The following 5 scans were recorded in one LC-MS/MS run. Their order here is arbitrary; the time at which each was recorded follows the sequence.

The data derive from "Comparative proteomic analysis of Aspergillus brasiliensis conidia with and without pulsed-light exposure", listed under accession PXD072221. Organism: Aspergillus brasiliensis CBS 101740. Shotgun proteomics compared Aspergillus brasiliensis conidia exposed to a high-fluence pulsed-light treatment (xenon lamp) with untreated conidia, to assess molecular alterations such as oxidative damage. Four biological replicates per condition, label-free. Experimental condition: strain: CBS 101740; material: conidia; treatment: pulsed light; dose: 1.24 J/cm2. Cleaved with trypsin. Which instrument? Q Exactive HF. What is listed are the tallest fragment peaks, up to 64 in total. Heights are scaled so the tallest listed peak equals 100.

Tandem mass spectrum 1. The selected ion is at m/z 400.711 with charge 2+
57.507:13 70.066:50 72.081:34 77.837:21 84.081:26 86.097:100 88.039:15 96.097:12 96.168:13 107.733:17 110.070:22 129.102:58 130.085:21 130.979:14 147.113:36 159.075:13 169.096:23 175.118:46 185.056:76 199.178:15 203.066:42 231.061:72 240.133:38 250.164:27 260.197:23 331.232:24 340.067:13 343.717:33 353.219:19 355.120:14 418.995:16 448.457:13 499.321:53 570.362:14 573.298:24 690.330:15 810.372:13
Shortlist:
1) DDAPAALK (confident, 99%)
Peak annotations: y1 (147.11); y2 (260.20); y3 (331.23); y5 (499.32); y5^2 (250.16); y6 (570.36); b2 (231.06); y1-H2O (129.10); y1-NH3 (130.09); a1 (88.04); a2 (203.07); int(AP) (169.10); int(APA) (240.13); int(PAAL) (353.22); P immonium (70.07); K-NH3 immonium (84.08); L/I immonium (86.10)
RT (min): 16.1

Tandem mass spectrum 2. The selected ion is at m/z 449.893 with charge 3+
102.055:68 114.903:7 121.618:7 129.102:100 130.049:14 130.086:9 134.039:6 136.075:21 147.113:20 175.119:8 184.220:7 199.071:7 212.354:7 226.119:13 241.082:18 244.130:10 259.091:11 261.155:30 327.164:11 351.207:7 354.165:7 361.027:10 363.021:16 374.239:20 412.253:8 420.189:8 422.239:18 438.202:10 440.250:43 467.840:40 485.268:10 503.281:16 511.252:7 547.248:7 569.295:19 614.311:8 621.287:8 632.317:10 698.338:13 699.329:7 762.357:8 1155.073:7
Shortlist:
1) ESKIEEEELNK (confident, 99%)
Peak annotations: y1 (147.11); y2 (261.16); y3 (374.24); y4 (503.28); y5 (632.32); y1-H2O (129.10); y1-NH3 (130.09); y2-NH3 (244.13); y4-H2O (485.27); y5-H2O (614.31); b2-H2O (199.07); b3-H2O (327.16); b4-H2O (440.25); b5-H2O (569.30); b6-H2O (698.34); a1 (102.06); int(EE-H2O) (241.08); int(EE) (259.09)
RT (min): 14.1

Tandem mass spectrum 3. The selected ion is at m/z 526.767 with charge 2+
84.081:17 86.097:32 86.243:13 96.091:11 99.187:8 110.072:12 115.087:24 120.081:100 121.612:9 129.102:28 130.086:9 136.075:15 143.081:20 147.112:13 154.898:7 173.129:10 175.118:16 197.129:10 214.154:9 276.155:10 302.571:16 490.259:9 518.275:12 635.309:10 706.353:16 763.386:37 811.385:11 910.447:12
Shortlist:
1) AAFGSTEIEK (confident, 99%)
Peak annotations: y1 (147.11); y2 (276.16); y4 (518.28); y6 (706.35); y7 (763.39); y8 (910.45); b2 (143.08); y1-H2O (129.10); y1-NH3 (130.09); a2 (115.09); K-NH3 immonium (84.08); L/I immonium (86.10); F immonium (120.08)
RT (min): 25.9

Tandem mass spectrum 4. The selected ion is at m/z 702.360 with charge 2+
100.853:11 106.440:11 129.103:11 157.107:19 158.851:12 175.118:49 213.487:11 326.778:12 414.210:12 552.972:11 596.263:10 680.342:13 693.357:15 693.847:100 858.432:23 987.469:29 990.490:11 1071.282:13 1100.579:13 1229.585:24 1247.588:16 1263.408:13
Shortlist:
1) RAGELTTEELER (confident, 99%)
Peak annotations: y1 (175.12); y11 (1247.59); b4 (414.21); b8 (858.43); b9 (987.47); b10 (1100.58); b11 (1229.59); y1-H2O (157.11); precursor-H2O^2 (693.36); precursor-NH3^2 (693.85)
RT (min): 22.3

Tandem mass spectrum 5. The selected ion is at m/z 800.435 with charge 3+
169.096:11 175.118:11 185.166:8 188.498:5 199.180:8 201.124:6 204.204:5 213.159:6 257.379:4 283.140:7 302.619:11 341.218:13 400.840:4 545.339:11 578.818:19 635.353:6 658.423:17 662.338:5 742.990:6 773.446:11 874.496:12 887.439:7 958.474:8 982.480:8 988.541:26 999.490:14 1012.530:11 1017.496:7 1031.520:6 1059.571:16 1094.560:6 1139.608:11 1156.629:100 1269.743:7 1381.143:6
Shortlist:
1) IVQLGQM(+15.99)SGSILPANTDISGILR (confident, 99%)
Peak annotations: y1 (175.12); y5 (545.34); y6 (658.42); y7 (773.45); y8 (874.50); y9 (988.54); y10 (1059.57); y11 (1156.63); y11^2 (578.82); b2 (213.16); b3 (341.22); b10 (1017.50); y11-NH3 (1139.61); b10-H2O (999.49); a2 (185.17); int(PA) (169.10); int(SI) (201.12); int(PAN) (283.14)
RT (min): 80.2